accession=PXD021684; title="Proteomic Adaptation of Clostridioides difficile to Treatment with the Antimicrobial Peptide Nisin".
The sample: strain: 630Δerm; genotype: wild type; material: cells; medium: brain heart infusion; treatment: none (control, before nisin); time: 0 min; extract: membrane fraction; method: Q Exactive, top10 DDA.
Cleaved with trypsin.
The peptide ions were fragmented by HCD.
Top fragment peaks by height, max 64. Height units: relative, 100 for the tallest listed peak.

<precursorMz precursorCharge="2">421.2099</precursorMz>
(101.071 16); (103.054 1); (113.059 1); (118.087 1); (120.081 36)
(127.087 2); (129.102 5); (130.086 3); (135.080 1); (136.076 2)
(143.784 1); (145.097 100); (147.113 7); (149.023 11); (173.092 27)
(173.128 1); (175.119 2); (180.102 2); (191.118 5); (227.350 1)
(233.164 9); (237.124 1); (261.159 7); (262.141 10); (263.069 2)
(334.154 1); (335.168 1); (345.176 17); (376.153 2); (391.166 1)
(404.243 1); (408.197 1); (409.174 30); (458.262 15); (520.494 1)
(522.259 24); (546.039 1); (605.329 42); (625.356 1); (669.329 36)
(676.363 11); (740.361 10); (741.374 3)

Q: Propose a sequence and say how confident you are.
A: TAFLM[+15.9949]DK
Confidence in the match: 0.99

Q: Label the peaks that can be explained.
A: 145.097 [a2]; 605.329 [y5-CH4SO]; 120.081 [imm. F]; 669.329 [y5]; 409.174 [y3]; 173.092 [b2]; 522.259 [y4]; 345.176 [y3-CH4SO]; 458.262 [y4-CH4SO]; 676.363 [y6-CH4SO]; 740.361 [y6]; 262.141 [y2]; 233.164 [internal-FL-CO]; 261.159 [internal-FL]; 147.113 [y1]; 129.102 [y1-H2O]; 130.086 [y1-NH3]; 263.069 [internal-M[+15.9949]D]; 376.153 [internal-LM[+15.9949]D]; 335.168 [y5²⁺]; 391.166 [y3-H2O]; 408.197 [internal-FLM[+15.9949]]

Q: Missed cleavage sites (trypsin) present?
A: No, none.

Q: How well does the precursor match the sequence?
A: By calculation the m/z is 421.2098, which means an error of +0.1 ppm.

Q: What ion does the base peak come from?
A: Peak m/z 145.097 -> a2: the first 2 residues (TA), charge 1+, minus CO.